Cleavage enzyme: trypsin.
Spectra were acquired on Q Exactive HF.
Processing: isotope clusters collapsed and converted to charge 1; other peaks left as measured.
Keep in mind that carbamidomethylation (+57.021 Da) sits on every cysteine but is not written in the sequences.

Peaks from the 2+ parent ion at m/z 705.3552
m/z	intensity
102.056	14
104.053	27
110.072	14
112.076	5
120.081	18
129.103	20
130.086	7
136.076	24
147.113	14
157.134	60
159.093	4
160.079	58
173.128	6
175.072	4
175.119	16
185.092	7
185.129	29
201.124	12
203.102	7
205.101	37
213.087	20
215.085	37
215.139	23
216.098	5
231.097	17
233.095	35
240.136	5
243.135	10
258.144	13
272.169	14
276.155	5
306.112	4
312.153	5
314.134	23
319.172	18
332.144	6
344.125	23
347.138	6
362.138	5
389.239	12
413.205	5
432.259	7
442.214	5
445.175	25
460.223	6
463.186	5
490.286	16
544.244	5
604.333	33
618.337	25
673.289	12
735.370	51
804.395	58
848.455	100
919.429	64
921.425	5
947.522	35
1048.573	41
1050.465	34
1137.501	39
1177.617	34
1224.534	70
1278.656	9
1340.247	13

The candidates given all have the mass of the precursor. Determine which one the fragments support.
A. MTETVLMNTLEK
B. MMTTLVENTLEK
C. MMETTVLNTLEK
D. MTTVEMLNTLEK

Selected: A, MTETVLMNTLEK. Matched b and y ions: 14 for A, 6 for B, 6 for C and 9 for D.

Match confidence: confident, 99%
Fragment ions: 147.11 [y1]; 276.16 [y2]; 389.24 [y3]; 490.29 [y4]; 604.33 [y5]; 735.37 [y6]; 848.46 [y7]; 947.52 [y8]; 1048.57 [y9]; 1177.62 [y10]; 1278.66 [y11]; 233.10 [b2]; 362.14 [b3]; 463.19 [b4]; 129.10 [y1-H2O]; 130.09 [y1-NH3]; 258.14 [y2-H2O]; 215.09 [b2-H2O]; 344.13 [b3-H2O]; 445.18 [b4-H2O]; 544.24 [b5-H2O]; 205.10 [a2]; 173.13 [int. TV-CO]; 201.12 [int. TV]; 203.10 [int. TE-CO]; 213.09 [int. TE-H2O]; 215.14 [int. TL]; 216.10 [int. NT]; 231.10 [int. TE]; 243.14 [int. LE]; 314.13 [int. TET-H2O]; 332.14 [int. TET]; 347.14 [int. MNT]; 460.22 [int. LMNT]; 102.06 [E immonium]; 104.05 [M immonium]